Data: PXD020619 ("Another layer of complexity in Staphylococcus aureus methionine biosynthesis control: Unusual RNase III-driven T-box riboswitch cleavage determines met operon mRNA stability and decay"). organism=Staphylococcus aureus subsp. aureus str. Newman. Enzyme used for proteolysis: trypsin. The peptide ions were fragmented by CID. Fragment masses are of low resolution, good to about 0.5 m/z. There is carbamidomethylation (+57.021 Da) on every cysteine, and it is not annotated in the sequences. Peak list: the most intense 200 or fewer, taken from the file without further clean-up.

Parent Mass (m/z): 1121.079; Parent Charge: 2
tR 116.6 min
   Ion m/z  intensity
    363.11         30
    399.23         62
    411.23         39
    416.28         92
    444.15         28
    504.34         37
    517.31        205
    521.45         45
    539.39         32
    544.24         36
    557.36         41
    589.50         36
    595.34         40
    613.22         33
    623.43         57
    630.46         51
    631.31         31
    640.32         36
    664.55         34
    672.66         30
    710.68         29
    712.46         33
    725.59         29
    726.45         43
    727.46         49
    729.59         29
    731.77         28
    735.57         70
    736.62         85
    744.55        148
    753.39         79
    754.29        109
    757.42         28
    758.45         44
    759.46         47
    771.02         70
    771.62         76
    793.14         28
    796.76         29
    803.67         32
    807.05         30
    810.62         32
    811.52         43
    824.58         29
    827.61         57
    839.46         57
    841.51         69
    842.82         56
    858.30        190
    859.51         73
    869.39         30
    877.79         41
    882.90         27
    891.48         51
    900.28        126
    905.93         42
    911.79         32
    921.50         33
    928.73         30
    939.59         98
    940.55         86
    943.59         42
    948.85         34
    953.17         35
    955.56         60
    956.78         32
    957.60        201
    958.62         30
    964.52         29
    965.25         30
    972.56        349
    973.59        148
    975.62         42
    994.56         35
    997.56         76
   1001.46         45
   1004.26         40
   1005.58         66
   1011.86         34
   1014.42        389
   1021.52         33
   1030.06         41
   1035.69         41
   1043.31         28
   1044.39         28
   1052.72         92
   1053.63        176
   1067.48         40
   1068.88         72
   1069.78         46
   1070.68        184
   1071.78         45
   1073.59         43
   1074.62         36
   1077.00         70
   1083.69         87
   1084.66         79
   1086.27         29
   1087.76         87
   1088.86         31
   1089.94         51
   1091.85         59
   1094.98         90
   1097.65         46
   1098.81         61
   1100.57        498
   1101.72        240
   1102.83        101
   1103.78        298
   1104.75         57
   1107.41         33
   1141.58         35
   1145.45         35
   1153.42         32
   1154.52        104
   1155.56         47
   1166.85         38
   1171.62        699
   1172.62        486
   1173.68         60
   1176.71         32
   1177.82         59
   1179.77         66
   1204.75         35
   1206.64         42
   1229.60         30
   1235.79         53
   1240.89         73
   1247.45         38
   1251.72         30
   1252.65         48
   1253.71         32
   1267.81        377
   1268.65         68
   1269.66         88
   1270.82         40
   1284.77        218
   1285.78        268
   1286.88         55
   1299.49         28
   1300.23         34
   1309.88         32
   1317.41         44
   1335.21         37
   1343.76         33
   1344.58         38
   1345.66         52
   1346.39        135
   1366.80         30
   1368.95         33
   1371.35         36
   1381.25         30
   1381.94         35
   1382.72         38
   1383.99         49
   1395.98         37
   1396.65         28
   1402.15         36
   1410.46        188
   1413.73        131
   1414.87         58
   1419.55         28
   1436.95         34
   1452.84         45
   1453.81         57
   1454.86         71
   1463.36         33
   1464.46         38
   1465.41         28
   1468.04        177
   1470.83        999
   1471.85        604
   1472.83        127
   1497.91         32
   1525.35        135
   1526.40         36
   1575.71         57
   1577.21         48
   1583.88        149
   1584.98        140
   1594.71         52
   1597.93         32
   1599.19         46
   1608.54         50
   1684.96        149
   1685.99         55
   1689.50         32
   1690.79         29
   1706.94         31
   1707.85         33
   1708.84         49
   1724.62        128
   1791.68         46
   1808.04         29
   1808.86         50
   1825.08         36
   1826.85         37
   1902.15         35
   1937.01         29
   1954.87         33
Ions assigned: y3-NH3 = 399.23; y3 = 416.28; y4 = 517.31; b5-H2O = 539.39; b5 = 557.36; y5 = 630.46; b6-H2O = 640.32; y6-H2O = 726.45; y6 = 744.55; b7-H2O = 753.39; b7-NH3 = 754.29; b8-NH3 = 811.52; y7-NH3 = 841.51; b9-H2O = 939.59; y8-NH3 = 955.56; b9 = 957.60; b9 M+1 = 958.62; y8 = 972.56; y8 M+1 = 973.59; y18 2+ = 1014.42; b10-H2O = 1052.72; b10-NH3 = 1053.63; b10 = 1070.68; y9-NH3 = 1083.69; y9 = 1100.57; y9 M+1 = 1101.72; b11 = 1141.58; y10 = 1171.62; y10 M+1 = 1172.62; b12-H2O = 1251.72; b12-NH3 = 1252.65; b12-NH3 M+1 = 1253.71; y11-NH3 = 1267.81; y11-NH3 M+1 = 1268.65; b12 = 1269.66; b12 M+1 = 1270.82; y11 = 1284.77; y12 = 1413.73; y12 M+1 = 1414.87; y13-H2O = 1452.84; y13-NH3 = 1453.81; y13 = 1470.83; y13 M+1 = 1471.85; y14 = 1583.88; y14 M+1 = 1584.98; y15 = 1684.96; y15 M+1 = 1685.99; b16-H2O = 1706.94; b18-NH3 = 1937.01
Best match: VDLNN(deam)TIGEIAQNNNLTQLR
Match probability: 60%
Other possibilities: VDLN(deam)NTIGEIAQNNNLTQLR (prob. 35%)
The fragments leave the site open.
Neutral mass: 2240.143 Da